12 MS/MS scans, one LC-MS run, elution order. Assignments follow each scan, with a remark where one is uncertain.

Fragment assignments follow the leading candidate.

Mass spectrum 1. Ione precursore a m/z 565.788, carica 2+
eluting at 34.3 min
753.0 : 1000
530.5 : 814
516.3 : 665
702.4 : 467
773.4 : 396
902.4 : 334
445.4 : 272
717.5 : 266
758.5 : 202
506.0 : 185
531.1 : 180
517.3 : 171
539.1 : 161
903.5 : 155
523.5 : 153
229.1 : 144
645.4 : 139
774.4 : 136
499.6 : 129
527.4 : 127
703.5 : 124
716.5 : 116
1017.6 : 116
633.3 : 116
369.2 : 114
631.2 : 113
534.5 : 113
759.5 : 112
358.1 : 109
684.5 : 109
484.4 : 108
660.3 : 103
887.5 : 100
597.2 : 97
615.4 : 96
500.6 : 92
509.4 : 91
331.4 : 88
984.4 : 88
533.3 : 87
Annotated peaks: y3 at 331.4 | y4 at 445.4 | y5 at 516.3 | y6 at 702.4 | y7 at 773.4 | y8 at 902.4 | y9 at 1017.6 | y9^2 at 509.4 | b2 at 229.1 | b3 at 358.1 | b5 at 615.4 | b9 at 984.4 | b5-H2O at 597.2 | y5 13C at 517.3 | y6 13C at 703.5 | y7 13C at 774.4 | y8 13C at 903.5
Best candidate: LDEAE(+57.02)ANALK, probability 75%; alternatively other, probability 25%

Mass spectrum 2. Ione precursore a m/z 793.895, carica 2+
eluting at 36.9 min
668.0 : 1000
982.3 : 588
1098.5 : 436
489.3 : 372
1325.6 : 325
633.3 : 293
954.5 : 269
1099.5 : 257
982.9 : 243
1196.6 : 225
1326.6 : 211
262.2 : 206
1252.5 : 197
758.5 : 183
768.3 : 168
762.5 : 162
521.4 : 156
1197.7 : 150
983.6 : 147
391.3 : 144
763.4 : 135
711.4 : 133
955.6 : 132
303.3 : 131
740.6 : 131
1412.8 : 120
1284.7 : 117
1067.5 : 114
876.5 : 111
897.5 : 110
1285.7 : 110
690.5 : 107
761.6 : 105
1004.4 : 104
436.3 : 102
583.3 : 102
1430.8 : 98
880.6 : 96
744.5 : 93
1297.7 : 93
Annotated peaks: y2 at 262.2 | y3 at 391.3 | y5 at 633.3 | y6 at 762.5 | y7 at 876.5 | y8 at 1004.4 | b5 at 583.3 | b6 at 711.4 | b8 at 954.5 | b9 at 1067.5 | b10 at 1196.6 | b11 at 1325.6 | b12 at 1412.8 | y11-H2O at 1284.7 | a11 at 1297.7 | b8 13C at 955.6 | b10 13C at 1197.7 | y11-H2O 13C at 1285.7 | b11 13C at 1326.6
Best candidate: (+57.02)-RANALQNELEESR, probability 45%; alternatively other, probability 55%

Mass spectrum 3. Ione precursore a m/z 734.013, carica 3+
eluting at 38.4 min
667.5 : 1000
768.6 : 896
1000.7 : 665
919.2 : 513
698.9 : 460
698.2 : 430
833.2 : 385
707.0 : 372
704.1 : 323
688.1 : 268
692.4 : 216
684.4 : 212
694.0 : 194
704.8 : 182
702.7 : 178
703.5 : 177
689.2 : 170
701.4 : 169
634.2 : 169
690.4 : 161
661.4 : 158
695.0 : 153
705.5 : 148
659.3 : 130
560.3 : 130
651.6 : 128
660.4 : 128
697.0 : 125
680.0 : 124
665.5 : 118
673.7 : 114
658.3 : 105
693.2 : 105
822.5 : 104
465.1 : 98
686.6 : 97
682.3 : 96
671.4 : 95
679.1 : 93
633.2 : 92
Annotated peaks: y11^2 at 634.2 | y12^2 at 684.4 | y14^2 at 768.6 | y15^2 at 833.2 | y16^2 at 919.2 | y17^2 at 1000.7 | y17^3 at 667.5 | b5 at 665.5 | b10^2 at 560.3 | b12^2 at 702.7 | b12-H2O^2 at 694.0
Best candidate: SIYD(+57.02)EPATANERVQSSGYR, probability 20%; alternatively SIYDE(+57.02)PATANERVQSSGYR, probability 20%; alternatively other, probability 60%

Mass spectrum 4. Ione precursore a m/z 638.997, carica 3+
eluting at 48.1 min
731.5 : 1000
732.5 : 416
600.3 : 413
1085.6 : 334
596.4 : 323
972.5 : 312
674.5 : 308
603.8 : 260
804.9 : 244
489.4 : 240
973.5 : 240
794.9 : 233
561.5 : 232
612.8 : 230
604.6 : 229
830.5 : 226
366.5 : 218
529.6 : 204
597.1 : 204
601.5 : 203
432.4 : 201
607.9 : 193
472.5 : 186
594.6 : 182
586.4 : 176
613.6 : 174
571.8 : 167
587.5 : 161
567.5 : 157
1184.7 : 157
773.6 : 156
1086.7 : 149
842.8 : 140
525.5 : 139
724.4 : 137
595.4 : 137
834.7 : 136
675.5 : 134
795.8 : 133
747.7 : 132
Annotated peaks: nothing assigned
Best candidate: unknown

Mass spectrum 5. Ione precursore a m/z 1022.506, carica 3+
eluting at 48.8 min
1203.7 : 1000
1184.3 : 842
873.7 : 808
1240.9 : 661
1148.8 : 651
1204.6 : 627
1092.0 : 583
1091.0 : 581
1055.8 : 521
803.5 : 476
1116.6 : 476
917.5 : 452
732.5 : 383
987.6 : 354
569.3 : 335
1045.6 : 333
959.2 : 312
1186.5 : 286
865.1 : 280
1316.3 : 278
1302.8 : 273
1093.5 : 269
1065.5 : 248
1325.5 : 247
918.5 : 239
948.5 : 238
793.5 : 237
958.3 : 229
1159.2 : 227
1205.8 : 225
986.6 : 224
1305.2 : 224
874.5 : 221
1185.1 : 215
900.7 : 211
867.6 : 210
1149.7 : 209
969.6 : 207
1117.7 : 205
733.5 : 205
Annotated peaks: y7 at 732.5 | y8 at 803.5 | y9 at 917.5 | y10 at 1045.6 | y11 at 1116.6 | y12 at 1203.7 | y13 at 1302.8 | y19^2 at 1055.8 | y20^2 at 1091.0 | y21^2 at 1148.8 | y22^2 at 1184.3 | y23^2 at 1240.9 | y24^2 at 1305.2 | y7 13C at 733.5 | y9 13C at 918.5 | y11 13C at 1117.7 | y12 13C at 1204.6
Best candidate: QAEQELADAH(+57.02)EQLNEVSAQNASISAAKR, probability 15%; alternatively QAEQELADAHEQLNE(+57.02)VSAQNASISAAKR, probability 15%; alternatively QAEQELADAHE(+57.02)QLNEVSAQNASISAAKR, probability 10%; alternatively other, probability 60%

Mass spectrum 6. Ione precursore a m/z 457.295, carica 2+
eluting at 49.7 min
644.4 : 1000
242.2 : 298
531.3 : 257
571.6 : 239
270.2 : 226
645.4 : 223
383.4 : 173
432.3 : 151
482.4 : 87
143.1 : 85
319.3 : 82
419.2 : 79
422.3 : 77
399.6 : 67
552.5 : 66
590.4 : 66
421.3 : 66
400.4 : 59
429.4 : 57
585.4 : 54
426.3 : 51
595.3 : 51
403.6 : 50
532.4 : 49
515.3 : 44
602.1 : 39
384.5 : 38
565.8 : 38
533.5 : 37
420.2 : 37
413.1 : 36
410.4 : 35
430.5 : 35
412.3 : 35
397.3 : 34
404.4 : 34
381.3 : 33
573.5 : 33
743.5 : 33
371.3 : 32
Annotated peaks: y3 at 319.3 | y4 at 432.3 | y5 at 531.3 | y6 at 644.4 | y7 at 743.5 | b2 at 270.2 | b3 at 383.4 | b4 at 482.4 | b5 at 595.3 | a1 at 143.1 | a2 at 242.2 | b3 13C at 384.5 | y5 13C at 532.4 | y6 13C at 645.4
Best candidate: (+57.02)-IVIVLSGR, probability 70%; alternatively other, probability 30%

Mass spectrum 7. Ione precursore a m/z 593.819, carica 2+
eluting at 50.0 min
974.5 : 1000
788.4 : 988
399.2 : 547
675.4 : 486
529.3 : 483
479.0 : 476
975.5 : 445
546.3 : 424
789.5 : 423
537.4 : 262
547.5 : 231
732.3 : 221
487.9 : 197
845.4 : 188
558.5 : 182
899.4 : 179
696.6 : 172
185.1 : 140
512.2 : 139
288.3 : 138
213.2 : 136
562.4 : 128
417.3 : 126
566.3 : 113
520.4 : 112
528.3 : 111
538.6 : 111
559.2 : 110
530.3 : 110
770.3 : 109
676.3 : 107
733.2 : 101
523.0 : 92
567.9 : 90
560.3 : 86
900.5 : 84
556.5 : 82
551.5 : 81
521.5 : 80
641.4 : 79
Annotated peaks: y2 at 288.3 | y3 at 417.3 | y4 at 546.3 | y5 at 675.4 | y6 at 788.4 | y7 at 974.5 | y7^2 at 487.9 | y8^2 at 537.4 | b2 at 213.2 | b3 at 399.2 | b4 at 512.2 | b5 at 641.4 | b6 at 770.3 | b7 at 899.4 | y7-H2O^2 at 479.0 | a2 at 185.1 | y4-H2O or y8-H2O^2 at 528.3 | y5 13C at 676.3 | y6 13C at 789.5 | b7 13C at 900.5 | y7 13C at 975.5
Best candidate: IVE(+57.02)LEEELR, probability 75%; alternatively other, probability 25%

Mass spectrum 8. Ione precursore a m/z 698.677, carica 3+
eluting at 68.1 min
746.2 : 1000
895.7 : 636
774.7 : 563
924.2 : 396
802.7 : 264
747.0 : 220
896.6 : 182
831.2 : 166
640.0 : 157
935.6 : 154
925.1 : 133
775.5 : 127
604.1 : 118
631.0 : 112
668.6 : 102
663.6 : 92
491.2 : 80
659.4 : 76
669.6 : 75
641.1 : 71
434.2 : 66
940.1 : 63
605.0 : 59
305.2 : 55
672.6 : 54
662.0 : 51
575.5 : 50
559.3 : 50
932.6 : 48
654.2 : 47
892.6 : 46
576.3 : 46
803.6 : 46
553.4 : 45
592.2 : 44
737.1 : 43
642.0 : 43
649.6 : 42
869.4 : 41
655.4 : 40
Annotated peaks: nothing assigned
Best candidate: unidentified

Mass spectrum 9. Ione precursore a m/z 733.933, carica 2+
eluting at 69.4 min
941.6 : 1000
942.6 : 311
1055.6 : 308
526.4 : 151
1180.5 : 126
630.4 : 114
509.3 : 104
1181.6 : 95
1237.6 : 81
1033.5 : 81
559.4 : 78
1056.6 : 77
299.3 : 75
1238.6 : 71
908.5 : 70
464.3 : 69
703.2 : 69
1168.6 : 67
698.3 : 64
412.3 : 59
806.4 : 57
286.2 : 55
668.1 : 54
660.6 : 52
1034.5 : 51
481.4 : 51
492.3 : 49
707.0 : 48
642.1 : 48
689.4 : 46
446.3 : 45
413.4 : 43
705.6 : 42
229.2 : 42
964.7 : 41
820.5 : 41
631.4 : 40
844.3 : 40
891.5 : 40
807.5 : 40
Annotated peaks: y3 at 446.3 | y4 at 559.4 | y5 at 630.4 | y8 at 941.6 | y9 at 1055.6 | y10 at 1168.6 | y11^2 at 642.1 | b3 at 299.3 | b4 at 412.3 | b5 at 526.4 | b9 at 908.5 | y12-H2O^2 at 689.4 | b5-NH3 at 509.3 | b8-NH3 at 820.5 | b9-NH3 at 891.5 | y5 13C at 631.4 | y8 13C at 942.6 | y9 13C at 1056.6
Best candidate: ALNLNPTLALIE(+57.02)K, probability 70%; alternatively other, probability 30%

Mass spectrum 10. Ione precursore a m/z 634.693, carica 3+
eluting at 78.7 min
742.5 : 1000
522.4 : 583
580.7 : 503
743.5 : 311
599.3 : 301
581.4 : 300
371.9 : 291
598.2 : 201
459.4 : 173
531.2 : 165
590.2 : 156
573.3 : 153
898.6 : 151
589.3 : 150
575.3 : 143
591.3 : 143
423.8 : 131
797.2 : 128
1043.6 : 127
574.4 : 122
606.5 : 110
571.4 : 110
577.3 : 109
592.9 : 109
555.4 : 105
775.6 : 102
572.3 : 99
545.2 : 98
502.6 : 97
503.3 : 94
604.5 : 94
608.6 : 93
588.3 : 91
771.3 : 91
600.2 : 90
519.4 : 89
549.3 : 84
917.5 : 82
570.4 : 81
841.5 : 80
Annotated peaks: y7 at 742.5 | y7^2 at 371.9 | y9 at 898.6 | b7 at 775.6 | b9 at 917.5 | b9^2 at 459.4 | b11^2 at 531.2 | b12^2 at 580.7 | b16^2 at 771.3 | b5-H2O at 573.3 | b11-H2O at 1043.6 | b11-H2O^2 at 522.4 | y8 or y18^2 at 841.5 | y7 13C at 743.5
Best candidate: (+57.02)-YALVSAIAASGVPALVQSK, probability 30%; alternatively other, probability 70%

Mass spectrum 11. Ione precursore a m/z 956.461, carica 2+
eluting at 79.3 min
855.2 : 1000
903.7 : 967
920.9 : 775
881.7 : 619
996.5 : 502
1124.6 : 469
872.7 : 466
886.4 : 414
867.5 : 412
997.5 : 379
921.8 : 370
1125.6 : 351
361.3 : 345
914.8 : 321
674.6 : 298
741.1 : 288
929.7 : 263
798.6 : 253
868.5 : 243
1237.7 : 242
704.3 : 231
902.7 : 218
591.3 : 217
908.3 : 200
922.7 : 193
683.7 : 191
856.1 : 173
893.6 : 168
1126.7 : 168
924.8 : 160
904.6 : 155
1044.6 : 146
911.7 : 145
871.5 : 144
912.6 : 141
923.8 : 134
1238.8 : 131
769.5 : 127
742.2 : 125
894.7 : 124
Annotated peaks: y2 at 361.3 | y4 at 591.3 | y5 at 704.3 | y6 at 867.5 | y7 at 996.5 | y8 at 1124.6 | y9 at 1237.7 | y10^2 at 683.7 | y11^2 at 741.1 | y12^2 at 798.6 | y13^2 at 855.2 | b9 at 1044.6 | b7-H2O at 769.5 | y10-H2O^2 or b6 at 674.6 | y6 13C at 868.5 | y7 13C at 997.5 | y8 13C at 1125.6 | y9 13C at 1238.8
Best candidate: SDLDDQLKEYITEWR selected as M+1, probability 99%

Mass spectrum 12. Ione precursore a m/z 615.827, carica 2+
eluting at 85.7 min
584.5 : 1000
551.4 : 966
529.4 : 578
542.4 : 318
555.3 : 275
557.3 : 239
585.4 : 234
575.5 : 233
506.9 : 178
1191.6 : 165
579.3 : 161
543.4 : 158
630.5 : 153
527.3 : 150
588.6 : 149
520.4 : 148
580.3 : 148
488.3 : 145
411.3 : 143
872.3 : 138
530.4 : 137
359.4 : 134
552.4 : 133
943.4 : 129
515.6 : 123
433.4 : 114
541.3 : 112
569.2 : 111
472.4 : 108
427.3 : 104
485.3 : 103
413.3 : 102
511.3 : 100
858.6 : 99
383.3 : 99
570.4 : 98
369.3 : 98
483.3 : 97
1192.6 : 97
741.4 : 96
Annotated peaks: y3 at 359.4 | y4 at 472.4 | y6 at 630.5 | y8 at 858.6 | b4 at 488.3 | b8 at 872.3 | b9 at 943.4 | b7-H2O at 741.4
Best candidate: (+27.99)-C(+57.02)IADLSALALR, probability 40%; alternatively other, probability 60%

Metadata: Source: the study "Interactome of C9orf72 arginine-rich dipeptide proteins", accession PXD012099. The sample under study is from Drosophila melanogaster. The study identifies in vivo interaction partners of the toxic C9orf72 arginine-rich dipeptide repeat proteins (polyGR, polyPR) in adult Drosophila neurons. Tagged dipeptide proteins were expressed in adult neurons and purified by tandem affinity purification for LC-MS/MS, with polyGA as negative control and three independent replicates. Sample conditions: material: brain (adult neurons); genotype: elavGS-driven polyPR (90-100 repeats) with GSTAP tag; treatment: bait: polyPR; extract: tandem affinity purification (GSTAP). The peptides result from digestion with trypsin. The measurements used LTQ Orbitrap Velos as the mass spectrometer and CID for fragmentation. Expect fragment mass errors of up to 0.5 m/z.